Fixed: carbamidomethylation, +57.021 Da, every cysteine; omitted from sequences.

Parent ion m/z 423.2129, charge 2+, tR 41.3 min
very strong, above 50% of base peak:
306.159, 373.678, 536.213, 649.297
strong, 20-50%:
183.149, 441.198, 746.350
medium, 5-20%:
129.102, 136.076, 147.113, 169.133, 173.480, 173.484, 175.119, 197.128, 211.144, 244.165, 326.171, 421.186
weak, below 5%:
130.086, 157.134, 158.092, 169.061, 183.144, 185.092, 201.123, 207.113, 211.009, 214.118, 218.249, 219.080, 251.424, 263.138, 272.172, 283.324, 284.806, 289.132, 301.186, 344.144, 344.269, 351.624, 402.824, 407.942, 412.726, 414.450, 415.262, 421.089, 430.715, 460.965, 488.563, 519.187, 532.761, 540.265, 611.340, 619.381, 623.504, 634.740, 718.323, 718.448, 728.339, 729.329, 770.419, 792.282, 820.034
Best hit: VPIDDMR (almost certain)
Modified residues: none
Molecular formula: C35H60N10O12S
Monoisotopic mass: 844.4113 Da
Precursor mass error: -0.0 ppm
Stretches of unproven order: none
Fragment ions:
  158.092 y1-NH3+
  169.133 a2+
  175.119 y1+
  183.149 int(PI-CO)
  197.128 b2+
  211.144 int(PI)
  289.132 y2-NH3+
  306.159 y2+
  326.171 int(PID)
  344.144 int(IDD)
  373.678 y6++
  421.186 y3+
  441.198 int(PIDD)
  519.187 y4-NH3+
  536.213 y4+
  540.265 b5+
  649.297 y5+
  728.339 y6-H2O+
  729.329 y6-NH3+
  746.350 y6+

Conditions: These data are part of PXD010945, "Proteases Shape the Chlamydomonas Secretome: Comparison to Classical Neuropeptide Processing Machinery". The analysed material came from Chlamydomonas reinhardtii. Conditions of this sample: material: soluble secretome of mating gametes; extract: SDS-PAGE gel slice, tryptic digest. Protease used: trypsin. Acquisition: HCD on Orbitrap Fusion.